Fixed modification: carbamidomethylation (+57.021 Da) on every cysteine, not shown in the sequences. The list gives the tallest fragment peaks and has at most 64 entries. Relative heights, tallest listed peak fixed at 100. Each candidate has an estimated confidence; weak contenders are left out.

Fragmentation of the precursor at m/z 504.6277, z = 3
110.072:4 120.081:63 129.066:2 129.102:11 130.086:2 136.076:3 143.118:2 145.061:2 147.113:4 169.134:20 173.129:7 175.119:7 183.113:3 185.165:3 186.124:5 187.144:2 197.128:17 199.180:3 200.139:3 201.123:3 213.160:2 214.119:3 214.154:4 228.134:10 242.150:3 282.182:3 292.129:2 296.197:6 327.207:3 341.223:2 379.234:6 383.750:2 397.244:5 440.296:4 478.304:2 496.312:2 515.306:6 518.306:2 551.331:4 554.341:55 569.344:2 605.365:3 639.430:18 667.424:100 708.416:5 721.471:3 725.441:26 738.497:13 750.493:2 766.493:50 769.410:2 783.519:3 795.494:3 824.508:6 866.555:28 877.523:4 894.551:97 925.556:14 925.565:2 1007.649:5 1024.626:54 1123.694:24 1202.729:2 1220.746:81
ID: SGFPVVTVPLPSRR
Reliability: high
Alternative assignments: none found
Modifications: none; Calculated monoisotopic mass: 1510.8620 Da; Species: Nematostella vectensis; Order not fixed by the main ion series: S1-G2, P9-L10, P11-R13
Peak identities:
175.119: y(1)
515.306: y(4)
725.441: y(6)
824.508: y(7)
925.556: y(8)
1024.626: y(9)
1123.694: y(10)
1220.746: y(11)
145.061: b(2)
292.129: b(3)
708.416: y(6)-NH3
1202.729: y(11)-H2O
296.197: int(PVV)
397.244: int(PVVT)
496.312: int(PVVTV)
551.331: int(PLPSR)
120.081: Imm-F

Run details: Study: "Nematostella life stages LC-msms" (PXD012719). The sample was taken from Nematostella vectensis. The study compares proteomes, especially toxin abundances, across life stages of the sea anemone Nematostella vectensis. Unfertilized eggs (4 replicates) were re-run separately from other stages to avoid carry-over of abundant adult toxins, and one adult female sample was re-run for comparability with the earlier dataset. Enzyme used for proteolysis: trypsin. Data acquired on Q Exactive. Fragments with a clear isotope pattern were recalculated as singly charged ions.